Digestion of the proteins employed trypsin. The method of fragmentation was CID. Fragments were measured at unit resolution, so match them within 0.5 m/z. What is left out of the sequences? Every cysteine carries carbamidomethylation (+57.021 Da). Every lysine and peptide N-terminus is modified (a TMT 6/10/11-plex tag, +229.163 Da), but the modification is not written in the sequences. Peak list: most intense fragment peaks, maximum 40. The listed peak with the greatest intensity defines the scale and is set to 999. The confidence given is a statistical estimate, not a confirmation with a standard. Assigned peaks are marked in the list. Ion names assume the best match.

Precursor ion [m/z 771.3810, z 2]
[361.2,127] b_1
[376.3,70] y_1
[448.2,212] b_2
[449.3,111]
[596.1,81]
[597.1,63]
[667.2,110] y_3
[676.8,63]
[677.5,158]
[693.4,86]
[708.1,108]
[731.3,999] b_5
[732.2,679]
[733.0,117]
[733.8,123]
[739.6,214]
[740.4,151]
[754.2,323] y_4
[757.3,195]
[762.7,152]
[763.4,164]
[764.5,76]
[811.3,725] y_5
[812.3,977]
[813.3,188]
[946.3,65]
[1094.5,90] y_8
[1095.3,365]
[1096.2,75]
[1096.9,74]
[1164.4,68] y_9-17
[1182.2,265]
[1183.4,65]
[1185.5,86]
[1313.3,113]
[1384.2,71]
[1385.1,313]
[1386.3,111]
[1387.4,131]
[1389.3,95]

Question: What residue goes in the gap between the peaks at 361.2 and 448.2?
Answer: The peaks are 87.0 apart, matching serine (S) with residue mass 87.0.

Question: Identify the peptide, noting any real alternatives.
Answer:
- MSPADGSMCK | very high, 99%

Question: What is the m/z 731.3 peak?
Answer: The ion b_5 accounts for m/z 731.3: the first 5 residues (MSPAD), charge 1+.

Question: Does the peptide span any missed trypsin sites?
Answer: There are none.

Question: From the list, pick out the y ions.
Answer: y1, y3, y4, y5 and y8.

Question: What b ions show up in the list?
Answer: b1, b2 and b5.